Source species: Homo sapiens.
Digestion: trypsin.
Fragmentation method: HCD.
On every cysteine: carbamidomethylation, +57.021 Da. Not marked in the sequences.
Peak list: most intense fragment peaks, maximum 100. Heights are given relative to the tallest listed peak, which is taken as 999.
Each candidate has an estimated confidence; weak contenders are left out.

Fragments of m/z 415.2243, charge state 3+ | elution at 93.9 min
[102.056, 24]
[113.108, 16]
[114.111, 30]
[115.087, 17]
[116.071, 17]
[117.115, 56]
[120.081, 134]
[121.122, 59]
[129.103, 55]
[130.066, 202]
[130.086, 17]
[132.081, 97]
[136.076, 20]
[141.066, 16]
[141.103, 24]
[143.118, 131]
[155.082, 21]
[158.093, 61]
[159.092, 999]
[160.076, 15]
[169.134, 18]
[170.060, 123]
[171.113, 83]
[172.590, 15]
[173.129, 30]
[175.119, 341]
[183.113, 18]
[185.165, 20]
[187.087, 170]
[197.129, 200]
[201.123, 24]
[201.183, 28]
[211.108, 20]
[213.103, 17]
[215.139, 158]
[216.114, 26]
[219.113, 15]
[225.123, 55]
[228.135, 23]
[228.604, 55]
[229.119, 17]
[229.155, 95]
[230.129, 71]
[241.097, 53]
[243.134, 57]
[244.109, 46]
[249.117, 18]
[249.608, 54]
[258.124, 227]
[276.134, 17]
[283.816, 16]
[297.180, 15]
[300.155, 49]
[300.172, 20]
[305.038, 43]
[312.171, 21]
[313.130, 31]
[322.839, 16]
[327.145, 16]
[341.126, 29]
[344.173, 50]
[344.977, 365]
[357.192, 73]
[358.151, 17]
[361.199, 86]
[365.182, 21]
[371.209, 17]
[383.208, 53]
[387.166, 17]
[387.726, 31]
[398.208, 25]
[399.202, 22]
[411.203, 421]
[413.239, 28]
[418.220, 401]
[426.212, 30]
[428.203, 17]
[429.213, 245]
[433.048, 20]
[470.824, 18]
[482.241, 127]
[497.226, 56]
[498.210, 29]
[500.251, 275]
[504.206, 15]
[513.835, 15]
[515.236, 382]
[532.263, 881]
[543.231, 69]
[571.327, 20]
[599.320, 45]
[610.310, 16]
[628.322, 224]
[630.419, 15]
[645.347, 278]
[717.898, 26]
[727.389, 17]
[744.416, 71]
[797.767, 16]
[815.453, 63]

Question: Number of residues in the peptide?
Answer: It has 10 residues.

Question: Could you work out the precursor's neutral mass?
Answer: 1242.651 Da, calculated as (m/z − 1.00728) × 3.

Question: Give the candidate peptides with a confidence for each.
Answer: ELWAVLNGWR [confident, 99%]

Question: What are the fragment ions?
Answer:
| m/z | ion |
|---|---|
| 175.119 | y1 |
| 361.199 | y2 |
| 418.220 | y3 |
| 532.263 | y4 |
| 645.347 | y5 |
| 744.416 | y6 |
| 815.453 | y7 |
| 243.134 | b2 |
| 429.213 | b3 |
| 500.251 | b4 |
| 599.320 | b5 |
| 158.093 | y1-NH3 |
| 344.173 | y2-NH3 |
| 172.590 | y2-NH3^2+ |
| 515.236 | y4-NH3 |
| 258.124 | y4-NH3^2+ |
| 628.322 | y5-NH3 |
| 727.389 | y6-NH3 |
| 225.123 | b2-H2O |
| 411.203 | b3-H2O |
| 482.241 | b4-H2O |
| 102.056 | a1 |
| 215.139 | a2 |
| 571.327 | a5 |
| 143.118 | int AV-CO |
| 171.113 | int AV |
| 216.114 | int GW-CO |
| 228.135 | int LN |
| 244.109 | int GW |
| 300.172 | int LW |
| 357.192 | int WAV |
| 358.151 | int NGW |
| 371.209 | int LWA |
| 159.092 | immonium W |

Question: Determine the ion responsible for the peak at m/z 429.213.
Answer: m/z 429.213 is identified as b3, representing the first 3 residues (ELW), charge 1+.

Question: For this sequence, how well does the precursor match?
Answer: The calculated value is m/z 415.2243, and the resulting error is +0.1 ppm.

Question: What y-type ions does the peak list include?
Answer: y1, y2, y3, y4, y5, y6 and y7.